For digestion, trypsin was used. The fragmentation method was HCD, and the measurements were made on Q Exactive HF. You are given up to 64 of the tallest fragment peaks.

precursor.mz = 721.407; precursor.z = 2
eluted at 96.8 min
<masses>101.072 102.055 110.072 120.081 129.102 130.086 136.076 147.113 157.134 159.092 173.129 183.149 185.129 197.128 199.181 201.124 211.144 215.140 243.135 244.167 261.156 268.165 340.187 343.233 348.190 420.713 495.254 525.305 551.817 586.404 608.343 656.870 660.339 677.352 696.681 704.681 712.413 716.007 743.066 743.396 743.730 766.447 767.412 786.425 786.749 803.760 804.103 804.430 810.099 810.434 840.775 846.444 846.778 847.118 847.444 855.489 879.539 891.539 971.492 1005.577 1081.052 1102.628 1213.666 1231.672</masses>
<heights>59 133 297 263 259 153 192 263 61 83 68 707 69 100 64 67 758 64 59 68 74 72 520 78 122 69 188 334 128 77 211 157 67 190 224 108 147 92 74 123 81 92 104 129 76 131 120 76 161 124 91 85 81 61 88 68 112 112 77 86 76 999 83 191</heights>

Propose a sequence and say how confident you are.
PLEPNGILLFSGGK (99%)

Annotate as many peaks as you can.
imm. E at 102.055; imm. F at 120.081; y1-H2O+ at 129.102; y1-NH3+ at 130.086; y1+ at 147.113; a2+ at 183.149; b2+ at 211.144; int LE-CO at 215.140; int LE at 243.135; y3+ at 261.156; b3+ at 340.187; y4+ at 348.190; y5+ at 495.254; y11++ at 551.817; y6+ at 608.343; y9+ at 891.539; y10+ at 1005.577; y11+ at 1102.628; y12-H2O+ at 1213.666; y12+ at 1231.672

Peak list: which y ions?
y1, y3, y4, y5, y6, y9, y10, y11 and y12.